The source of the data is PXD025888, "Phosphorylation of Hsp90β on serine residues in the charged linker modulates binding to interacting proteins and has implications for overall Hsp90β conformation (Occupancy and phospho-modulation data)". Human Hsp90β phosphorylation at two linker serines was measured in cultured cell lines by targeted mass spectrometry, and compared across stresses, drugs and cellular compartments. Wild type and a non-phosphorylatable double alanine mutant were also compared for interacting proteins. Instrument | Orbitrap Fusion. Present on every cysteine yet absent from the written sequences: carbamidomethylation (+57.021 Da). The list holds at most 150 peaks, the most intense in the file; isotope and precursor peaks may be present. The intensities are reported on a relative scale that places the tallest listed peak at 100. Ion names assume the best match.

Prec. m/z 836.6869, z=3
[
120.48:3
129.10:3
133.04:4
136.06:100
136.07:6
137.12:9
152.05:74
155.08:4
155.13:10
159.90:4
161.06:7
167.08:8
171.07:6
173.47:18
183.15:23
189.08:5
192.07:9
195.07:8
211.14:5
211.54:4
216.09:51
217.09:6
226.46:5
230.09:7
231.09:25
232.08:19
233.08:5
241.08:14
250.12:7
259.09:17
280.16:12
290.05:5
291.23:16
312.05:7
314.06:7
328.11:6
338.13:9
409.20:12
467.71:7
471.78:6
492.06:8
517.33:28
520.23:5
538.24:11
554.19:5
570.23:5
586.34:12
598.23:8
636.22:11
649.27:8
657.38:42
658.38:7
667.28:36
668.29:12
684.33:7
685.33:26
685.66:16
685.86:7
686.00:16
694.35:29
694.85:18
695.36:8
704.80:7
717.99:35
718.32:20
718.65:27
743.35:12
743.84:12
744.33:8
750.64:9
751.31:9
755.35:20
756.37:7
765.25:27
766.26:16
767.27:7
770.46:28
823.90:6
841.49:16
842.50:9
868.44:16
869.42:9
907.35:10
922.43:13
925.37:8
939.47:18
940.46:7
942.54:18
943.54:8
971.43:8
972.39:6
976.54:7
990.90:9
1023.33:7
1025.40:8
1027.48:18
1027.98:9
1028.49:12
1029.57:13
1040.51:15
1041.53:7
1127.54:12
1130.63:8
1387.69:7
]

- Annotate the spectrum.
  y1 (155.13), y2 (291.23), y4 (517.33), y5 (684.33), y6 (755.35), y7 (868.44), y8 (939.47), y9 (1040.51), y10 (1127.54), y13++ (743.35), y19+++ (750.64), b2 (259.09), b5 (636.22), b6 (765.25), b8 (1023.33), y1-H2O (137.12), y5-H3PO4 (586.34), y6-H3PO4 (657.38), y7-H3PO4 (770.46), y8-H3PO4 (841.49), y8-NH3 (922.43), y9-H3PO4 (942.54), y9-H3PO4++ (471.78), y10-H3PO4 (1029.57), y11-H3PO4 (1130.63), y13-H3PO4 (1387.69), y13-H3PO4++ (694.35), y17-H3PO4++ (971.43), b2-H2O (241.08), b3-H2O (338.13), b5-H3PO4 (538.24), b6-H3PO4 (667.28), b8-H3PO4 (925.37), a2 (231.09), int. TS-H2O (171.07), int. PL-CO (183.15), int. TS (189.08), int. PL (211.14), immonium C(cam) (133.04), y6-H3PO4 13C (658.38), b6-H3PO4 13C (668.29), y13-H3PO4++ 13C (694.85), y13-H3PO4++ 13C2 (695.36), y13++ 13C (743.84), y13++ 13C2 (744.33), y6 13C (756.37), b6 13C (766.26), b6 13C2 (767.27), y8-H3PO4 13C (842.50), y8 13C (940.46), y9-H3PO4 13C (943.54), y9 13C (1041.53)

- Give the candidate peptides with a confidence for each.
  {"EEPLS[+79.9663]EEEPCTSTAIAS[+79.9663]PEK[+8.0142]K[+8.0142]": "firm, 99%"}